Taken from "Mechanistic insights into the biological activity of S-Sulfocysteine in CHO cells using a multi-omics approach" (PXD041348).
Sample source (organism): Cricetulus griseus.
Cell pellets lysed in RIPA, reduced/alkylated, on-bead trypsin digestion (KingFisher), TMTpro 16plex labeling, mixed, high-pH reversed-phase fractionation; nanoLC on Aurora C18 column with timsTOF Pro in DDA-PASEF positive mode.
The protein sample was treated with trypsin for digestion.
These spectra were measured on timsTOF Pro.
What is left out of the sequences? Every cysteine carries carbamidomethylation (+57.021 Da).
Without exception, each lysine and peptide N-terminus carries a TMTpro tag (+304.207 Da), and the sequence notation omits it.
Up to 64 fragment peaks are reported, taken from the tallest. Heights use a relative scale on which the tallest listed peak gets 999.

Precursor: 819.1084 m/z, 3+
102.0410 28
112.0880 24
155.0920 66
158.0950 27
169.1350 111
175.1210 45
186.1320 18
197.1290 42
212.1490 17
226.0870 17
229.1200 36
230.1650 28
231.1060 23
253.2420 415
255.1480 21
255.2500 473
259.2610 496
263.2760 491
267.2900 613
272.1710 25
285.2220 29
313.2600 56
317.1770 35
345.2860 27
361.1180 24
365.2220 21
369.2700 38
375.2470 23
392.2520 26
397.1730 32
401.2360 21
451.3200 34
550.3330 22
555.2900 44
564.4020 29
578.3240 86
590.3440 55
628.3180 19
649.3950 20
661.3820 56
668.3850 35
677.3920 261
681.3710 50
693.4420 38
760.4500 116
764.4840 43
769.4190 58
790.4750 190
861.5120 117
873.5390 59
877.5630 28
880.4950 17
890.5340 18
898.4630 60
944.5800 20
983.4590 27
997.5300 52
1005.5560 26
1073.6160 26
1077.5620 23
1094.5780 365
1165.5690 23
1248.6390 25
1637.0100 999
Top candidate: SWVLAGSENLPVETLGPEPR
Conf.: 99%
Modifications: only the fixed ones
Elemental formula: C104[13C]7H176N26[15N]2O34
Calculated mass: 2454.3079 Da
Intensity explained: 24%
Bonds covered: 14 of 19
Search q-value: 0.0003
Specificity: one end was not made by the enzyme
Fragment assignments:
- Imm-R-NH3, 112.0880
- y1-NH3, 158.0950
- y1, 175.1210
- y2-NH3, 255.1480
- y2, 272.1710
- b1, 392.2520
- a2, 550.3330
- y5, 555.2900
- b2, 578.3240
- a3, 649.3950
- b3, 677.3920
- y7, 769.4190
- b4, 790.4750
- b5, 861.5120
- y8, 898.4630
- y9, 997.5300
- b7, 1005.5560
- y10-NH3, 1077.5620
- y10, 1094.5780
- b9, 1248.6390